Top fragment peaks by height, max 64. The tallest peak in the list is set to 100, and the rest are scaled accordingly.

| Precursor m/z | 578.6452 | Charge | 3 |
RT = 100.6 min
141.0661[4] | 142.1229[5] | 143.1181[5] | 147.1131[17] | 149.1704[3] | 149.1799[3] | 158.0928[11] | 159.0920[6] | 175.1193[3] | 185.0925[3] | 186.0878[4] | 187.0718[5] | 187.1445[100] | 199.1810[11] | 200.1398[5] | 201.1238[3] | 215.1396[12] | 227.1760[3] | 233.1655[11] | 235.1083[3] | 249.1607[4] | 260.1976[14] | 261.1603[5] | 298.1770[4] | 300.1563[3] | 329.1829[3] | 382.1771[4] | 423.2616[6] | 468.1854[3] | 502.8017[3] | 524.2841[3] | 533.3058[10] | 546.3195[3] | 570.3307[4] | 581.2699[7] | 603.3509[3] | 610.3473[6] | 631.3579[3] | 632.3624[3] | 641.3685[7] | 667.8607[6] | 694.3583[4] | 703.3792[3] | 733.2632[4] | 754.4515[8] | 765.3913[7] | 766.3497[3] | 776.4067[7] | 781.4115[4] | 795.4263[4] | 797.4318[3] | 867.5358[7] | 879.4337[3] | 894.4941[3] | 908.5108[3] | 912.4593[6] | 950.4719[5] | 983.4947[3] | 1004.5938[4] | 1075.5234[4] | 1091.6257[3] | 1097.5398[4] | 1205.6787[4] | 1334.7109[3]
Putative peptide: TINAN[Deamidated]GASHLIAFYIK (confident)
Modifications: deamidation on N5
Elemental formula: C80H124N20O23
Theoretical neutral mass: 1732.9148 Da
Error: -0.6 ppm
Share of listed intensity explained: 59%
Bonds covered: 13 of 15
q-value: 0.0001
Measured neutral mass: 1732.914 Da
Order taken from the database: T1-I2, G6-A7
Fragment matches: 187.1445 = a2, 147.1131 = y1, 260.1976 = y2, 215.1396 = b2, 199.1810 = int. LI-CO, 158.0928 = int. NA-CO, 754.4515 = y6, 867.5358 = y7, 641.3685 = y5, 667.8607 = y12++, 423.2616 = y3, 610.3473 = y11++, 187.0718 = int. AN[Deamidated], 186.0878 = int. NA, 1004.5938 = y8, 570.3307 = y4, 382.1771 = int. AFY, 1334.7109 = y12, 502.8017 = y8++, 227.1760 = int. LI, 546.3195 = y9++, 1091.6257 = y9, 703.3792 = y13++, 329.1829 = b3

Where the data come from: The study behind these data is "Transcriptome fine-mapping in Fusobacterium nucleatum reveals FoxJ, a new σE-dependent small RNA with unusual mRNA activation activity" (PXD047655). The sample was sourced from Fusobacterium nucleatum subsp. nucleatum ATCC 23726. The sample: strain: ATCC 23726; material: cells; genome: NZ_CP028109.1. Proteolysis: trypsin. Tandem mass spectra were obtained on Orbitrap Fusion by means of HCD fragmentation.